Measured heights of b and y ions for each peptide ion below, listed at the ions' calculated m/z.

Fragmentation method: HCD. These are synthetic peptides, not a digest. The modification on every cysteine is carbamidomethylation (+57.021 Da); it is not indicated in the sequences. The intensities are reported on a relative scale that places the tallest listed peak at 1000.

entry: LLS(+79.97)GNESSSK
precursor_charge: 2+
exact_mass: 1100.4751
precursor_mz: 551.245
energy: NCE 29
MZ: [147.113, 227.175, 234.145, 321.177, 394.174, 408.209, 494.703, 537.251, 651.294, 708.316, 875.314, 988.398]
rel_int: [140, 340, 70, 80, 90, 160, 160, 110, 90, 350, 1000, 70]
ann: ["y1", "b2", "y2", "y3", "b3", "y4", "y9++", "y5", "y6", "y7", "y8", "y9"]

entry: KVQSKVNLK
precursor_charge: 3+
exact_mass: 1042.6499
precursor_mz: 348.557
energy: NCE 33
MZ: [147.113, 228.171, 260.197, 344.721, 356.229, 374.240, 408.751, 443.261, 458.285, 473.308, 571.356, 601.403, 670.425, 688.435, 816.494]
rel_int: [1000, 94, 469, 62, 62, 656, 94, 219, 125, 656, 62, 156, 125, 593, 94]
ann: ["y1", "b2", "y2", "y6++", "b3", "y3", "y7++", "b4", "y8++", "y4", "b5", "y5", "b6", "y6", "y7"]

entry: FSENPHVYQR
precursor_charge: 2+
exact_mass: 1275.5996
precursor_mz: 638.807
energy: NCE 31
MZ: [175.119, 235.108, 303.178, 351.688, 364.150, 400.214, 457.236, 466.241, 478.193, 521.757, 565.309, 702.368, 712.305, 799.421, 811.373, 913.464, 974.437, 1042.506, 1129.538]
rel_int: [120, 140, 80, 250, 50, 440, 110, 350, 90, 90, 370, 220, 70, 1000, 60, 200, 30, 130, 60]
ann: ["y1", "b2", "y2", "y5++", "b3", "y6++", "y7++", "y3", "b4", "y8++", "y4", "y5", "b6", "y6", "b7", "y7", "b8", "y8", "y9"]

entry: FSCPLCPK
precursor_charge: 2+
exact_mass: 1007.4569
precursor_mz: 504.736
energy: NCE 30
MZ: [147.113, 235.108, 244.166, 307.670, 387.685, 395.138, 404.196, 431.202, 517.280, 614.333, 774.364, 861.396]
rel_int: [40, 100, 170, 70, 300, 40, 190, 20, 90, 1000, 340, 260]
ann: ["y1", "b2", "y2", "y5++", "y6++", "b3", "y3", "y7++", "y4", "y5", "y6", "y7"]

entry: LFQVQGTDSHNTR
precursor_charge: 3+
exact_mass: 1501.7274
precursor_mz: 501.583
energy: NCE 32
MZ: [175.119, 261.160, 264.138, 276.167, 307.654, 365.167, 389.218, 390.210, 415.691, 444.202, 488.287, 508.231, 527.268, 557.765, 614.300, 621.795, 695.329, 729.327, 830.375, 887.397, 1015.455, 1114.524]
rel_int: [94, 306, 82, 106, 235, 94, 212, 294, 106, 376, 35, 271, 224, 376, 529, 94, 94, 282, 165, 1000, 435, 129]
ann: ["y1", "b2", "y4++", "y2", "y5++", "y6++", "b3", "y3", "y7++", "y8++", "b4", "y9++", "y4", "y10++", "y5", "y11++", "y12++", "y6", "y7", "y8", "y9", "y10"]

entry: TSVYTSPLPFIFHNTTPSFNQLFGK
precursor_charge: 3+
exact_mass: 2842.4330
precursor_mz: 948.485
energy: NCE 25
MZ: [189.087, 288.155, 351.203, 451.219, 552.266, 639.298, 940.489, 949.483, 998.010, 1037.542, 1054.552, 1103.078, 1146.594, 1197.118, 1239.637, 1278.650, 1328.184, 1490.768]
rel_int: [129, 242, 32, 129, 65, 32, 81, 1000, 242, 113, 32, 709, 436, 436, 32, 355, 32, 32]
ann: ["b2", "b3", "y3", "b4", "b5", "b6", "y8", "y16++", "y17++", "y9", "y18++", "y19++", "y20++", "y21++", "y11", "y22++", "y23++", "b13"]

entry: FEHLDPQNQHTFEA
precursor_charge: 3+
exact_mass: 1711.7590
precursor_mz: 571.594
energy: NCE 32
MZ: [219.098, 277.118, 321.648, 370.174, 414.177, 434.203, 491.225, 527.261, 536.246, 555.254, 604.273, 623.784, 642.288, 674.307, 739.341, 747.842, 812.363, 846.374, 867.400, 981.442, 1109.501]
rel_int: [40, 60, 110, 50, 500, 40, 40, 240, 90, 30, 40, 130, 1000, 300, 210, 80, 480, 60, 70, 30, 90]
ann: ["y2", "b2", "b5++", "b6++", "b3", "b7++", "b8++", "b4", "y9++", "b9++", "y5", "b10++", "b5", "b11++", "b6", "b12++", "b13++", "y7", "b7", "b8", "b9"]

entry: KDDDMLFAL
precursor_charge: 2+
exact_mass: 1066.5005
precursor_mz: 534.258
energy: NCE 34
MZ: [132.102, 203.139, 244.129, 350.207, 359.156, 359.657, 474.183, 605.224, 718.308, 865.376, 936.413]
rel_int: [1000, 770, 70, 50, 60, 20, 120, 220, 730, 450, 170]
ann: ["y1", "y2", "b2", "y3", "b3", "b6++", "b4", "b5", "b6", "b7", "b8"]

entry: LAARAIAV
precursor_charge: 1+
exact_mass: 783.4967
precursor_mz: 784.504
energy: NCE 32
MZ: [185.128, 189.123, 256.166, 373.245, 412.267, 483.304, 529.346, 596.388, 600.383, 667.425]
rel_int: [361, 56, 250, 56, 1000, 278, 111, 278, 83, 500]
ann: ["b2", "y2", "b3", "y4", "b4", "b5", "y5", "b6", "y6", "b7"]

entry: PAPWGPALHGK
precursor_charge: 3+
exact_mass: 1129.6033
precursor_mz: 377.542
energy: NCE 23
MZ: [147.113, 169.097, 171.100, 204.134, 227.642, 266.150, 311.687, 340.198, 341.193, 433.238, 454.277, 481.764, 509.251, 517.283, 525.314, 622.367, 677.341, 679.389, 865.468]
rel_int: [10, 290, 20, 60, 10, 10, 290, 110, 110, 70, 110, 1000, 260, 130, 180, 140, 40, 280, 100]
ann: ["y1", "b2", "y3++", "y2", "y4++", "b3", "y6++", "y7++", "y3", "y8++", "y4", "y9++", "b5", "y10++", "y5", "y6", "b7", "y7", "y8"]

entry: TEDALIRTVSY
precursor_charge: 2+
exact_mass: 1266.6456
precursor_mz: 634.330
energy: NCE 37
MZ: [182.081, 231.098, 269.113, 346.124, 417.162, 530.246, 625.330, 738.414, 799.431, 851.499, 900.479, 922.536, 999.547, 1037.563, 1086.579, 1166.605]
rel_int: [440, 530, 320, 480, 150, 40, 330, 580, 120, 420, 140, 520, 70, 1000, 40, 70]
ann: ["y1", "b2", "y2", "b3", "b4", "b5", "y5", "y6", "b7", "y7", "b8", "y8", "b9", "y9", "b10", "y10"]

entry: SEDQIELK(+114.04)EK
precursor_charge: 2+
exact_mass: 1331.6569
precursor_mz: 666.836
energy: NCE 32
MZ: [147.113, 217.082, 276.155, 332.109, 460.167, 518.293, 573.251, 631.377, 702.294, 760.420, 873.504, 1001.563, 1116.589]
rel_int: [100, 610, 150, 280, 250, 420, 50, 440, 50, 1000, 700, 120, 380]
ann: ["y1", "b2", "y2", "b3", "b4", "y3", "b5", "y4", "b6", "y5", "y6", "y7", "y8"]

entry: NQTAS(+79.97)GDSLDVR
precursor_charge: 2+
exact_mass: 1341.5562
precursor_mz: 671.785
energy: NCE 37
MZ: [175.119, 243.109, 274.187, 344.156, 389.214, 589.330, 761.379, 928.377, 999.414]
rel_int: [470, 340, 1000, 80, 60, 50, 50, 80, 40]
ann: ["y1", "b2", "y2", "b3", "y3", "y5", "y7", "y8", "y9"]

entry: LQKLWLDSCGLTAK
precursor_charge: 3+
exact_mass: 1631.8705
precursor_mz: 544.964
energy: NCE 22
MZ: [147.113, 218.150, 242.150, 319.198, 325.171, 335.208, 368.687, 370.245, 391.750, 426.200, 432.282, 449.263, 482.742, 483.329, 489.303, 492.779, 572.795, 575.782, 601.305, 632.324, 649.334, 657.847, 669.408, 696.371, 736.366, 743.890, 760.401, 782.492, 851.393, 897.519, 964.477, 984.551, 1150.556, 1263.640]
rel_int: [40, 40, 340, 80, 60, 110, 180, 50, 330, 130, 20, 420, 130, 80, 300, 100, 50, 90, 20, 40, 240, 20, 170, 1000, 390, 10, 490, 80, 510, 60, 80, 10, 10, 20]
ann: ["y1", "y2", "b2", "y3", "y6++", "b5++", "y7++", "b3", "b6++", "y8++", "y4", "b7++", "y9++", "b4", "y5", "b8++", "b9++", "y10++", "b10++", "y11++", "y6", "b11++", "b5", "y12++", "y7", "b13++", "y13++", "b6", "y8", "b7", "y9", "b8", "y10", "y11"]